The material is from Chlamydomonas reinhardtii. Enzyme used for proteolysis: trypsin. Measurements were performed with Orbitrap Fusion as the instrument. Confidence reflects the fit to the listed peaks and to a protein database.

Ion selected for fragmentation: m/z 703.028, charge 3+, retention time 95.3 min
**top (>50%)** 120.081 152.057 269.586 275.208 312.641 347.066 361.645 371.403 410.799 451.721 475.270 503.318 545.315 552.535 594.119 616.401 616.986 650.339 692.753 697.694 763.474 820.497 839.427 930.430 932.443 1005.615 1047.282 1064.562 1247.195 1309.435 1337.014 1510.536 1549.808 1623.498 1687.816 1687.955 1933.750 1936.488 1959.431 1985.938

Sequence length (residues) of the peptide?
The peptide is 19 residues long.

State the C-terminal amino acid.
The residue is lysine (K).

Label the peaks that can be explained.
275.208 = y2 +KK, 503.318 = y4 +LD, 616.401 = y5 +I, 763.474 = y6 +F, 820.497 = y7 +G, 475.270 = y8++ +E, 1064.562 = y9 +D, 839.427 = y14++, 650.339 = y17+++ +GTL, 930.430 = b9, 120.081 = F immonium

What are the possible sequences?
TGGTLHESFLDEGFILDKK (very strong)